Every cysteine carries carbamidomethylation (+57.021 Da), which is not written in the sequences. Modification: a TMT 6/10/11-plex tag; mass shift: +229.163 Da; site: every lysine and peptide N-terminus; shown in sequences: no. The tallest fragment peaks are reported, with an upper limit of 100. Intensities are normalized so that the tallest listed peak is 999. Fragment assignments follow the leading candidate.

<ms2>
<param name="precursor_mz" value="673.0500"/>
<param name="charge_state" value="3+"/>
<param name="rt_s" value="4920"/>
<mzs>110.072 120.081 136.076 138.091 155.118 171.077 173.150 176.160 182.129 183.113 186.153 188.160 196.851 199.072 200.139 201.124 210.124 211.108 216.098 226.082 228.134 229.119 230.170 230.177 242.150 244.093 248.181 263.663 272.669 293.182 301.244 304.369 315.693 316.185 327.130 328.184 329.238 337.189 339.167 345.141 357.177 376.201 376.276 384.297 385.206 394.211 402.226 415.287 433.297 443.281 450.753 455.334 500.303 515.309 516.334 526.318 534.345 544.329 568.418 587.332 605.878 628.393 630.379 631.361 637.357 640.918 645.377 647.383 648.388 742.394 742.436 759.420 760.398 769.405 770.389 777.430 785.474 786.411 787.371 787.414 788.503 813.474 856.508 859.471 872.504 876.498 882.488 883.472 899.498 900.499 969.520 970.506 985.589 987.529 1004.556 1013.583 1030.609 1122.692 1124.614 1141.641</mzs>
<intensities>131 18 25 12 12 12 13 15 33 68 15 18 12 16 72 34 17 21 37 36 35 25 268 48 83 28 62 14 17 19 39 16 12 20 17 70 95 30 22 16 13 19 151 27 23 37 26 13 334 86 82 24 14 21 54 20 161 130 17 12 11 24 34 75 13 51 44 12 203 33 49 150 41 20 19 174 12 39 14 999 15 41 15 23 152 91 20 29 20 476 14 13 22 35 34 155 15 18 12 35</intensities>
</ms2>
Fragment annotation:
| m/z | ion |
|---|---|
| 376.28 | y1 +K |
| 433.30 | y2 +G |
| 534.35 | y3 +T |
| 648.39 | y4 +N |
| 777.43 | y5 +E |
| 876.50 | y6 +V |
| 1004.56 | y7 +Q |
| 329.24 | b1 +V |
| 443.28 | b2 +N |
| 544.33 | b3 +T |
| 787.41 | b5 +EN |
| 900.50 | b6 +L |
| 1013.58 | b7 +L |
| 1141.64 | b8 +Q |
| 630.38 | y4-H2O |
| 631.36 | y4-NH3 |
| 315.69 | y4-H2O²⁺ |
| 316.19 | y4-NH3²⁺ |
| 759.42 | y5-H2O |
| 760.40 | y5-NH3 |
| 859.47 | y6-NH3 |
| 987.53 | y7-NH3 |
| 526.32 | b3-H2O |
| 769.41 | b5-H2O |
| 770.39 | b5-NH3 |
| 882.49 | b6-H2O |
| 883.47 | b6-NH3 |
| 1124.61 | b8-NH3 |
| 301.24 | a1 |
| 415.29 | a2 |
| 516.33 | a3 |
| 872.50 | a6 |
| 985.59 | a7 |
| 200.14 | internal NL-CO |
| 201.12 | internal VE-CO |
| 211.11 | internal VE-H2O |
| 216.10 | internal NT |
| 226.08 | internal EN-H2O |
| 228.13 | internal NL |
| 229.12 | internal VE |
| 242.15 | internal LQ |
| 244.09 | internal EN |
| 327.13 | internal NTE-H2O |
| 339.17 | internal ENL-H2O |
| 345.14 | internal NTE |
| 357.18 | internal ENL |
| 230.17 | cleaved tag |
Possible peptides:
1) VNTENLLQVENTGK (99%)
Chemical formula: C81[13C]8H151N21[15N]2O29 | Theoretical neutral mass: 2016.1257 Da | Bonds covered: 12 of 13 | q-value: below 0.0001 | Source protein: Phenazine biosynthesis-like domain-containing protein (PBLD, P30039) | Taxon: Homo sapiens | Neutral mass: 2016.128 Da

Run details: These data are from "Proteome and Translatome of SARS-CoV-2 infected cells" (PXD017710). The material is from Homo sapiens. Conditions of this sample: run type: fraction series; material: cells; fraction: 4. Proteolysis was carried out with trypsin. Instrument: Q Exactive HF, HCD.